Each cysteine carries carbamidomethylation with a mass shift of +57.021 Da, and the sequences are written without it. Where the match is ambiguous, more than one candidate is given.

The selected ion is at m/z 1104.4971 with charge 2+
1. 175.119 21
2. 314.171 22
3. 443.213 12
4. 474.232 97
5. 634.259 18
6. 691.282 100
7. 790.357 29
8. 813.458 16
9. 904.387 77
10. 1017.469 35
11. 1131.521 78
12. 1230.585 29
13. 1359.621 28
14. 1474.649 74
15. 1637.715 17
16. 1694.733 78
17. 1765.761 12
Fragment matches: y1 (175.12), b3 (314.17), b4 (443.21), y4 (474.23), y5 (634.26), y6 (691.28), y7 (790.36), y8 (904.39), y9 (1017.47), y10 (1131.52), y11 (1230.59), y12 (1359.62), y13 (1474.65), y14 (1637.72), y15 (1694.73), y16 (1765.76)
Potential peptides:
  LAEEAGYDEVNLNVGCPSDR [99%]
Formula: C91H142N26O36S
Explained intensity: 98%
Bonds covered: 15 of 19
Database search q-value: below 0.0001
Taxon: Pseudomonas putida
Measured neutral mass: 2206.980 Da

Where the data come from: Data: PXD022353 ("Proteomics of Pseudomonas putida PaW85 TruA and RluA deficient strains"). Origin (species): Pseudomonas putida KT2440. Sample details: strain: PaW85 (KT2440 isogenic); material: whole cells; genotype: wild type; medium: M9 glucose + casamino acids; time: mid-log phase. Proteins were digested with trypsin. The spectra were recorded on LTQ Orbitrap XL.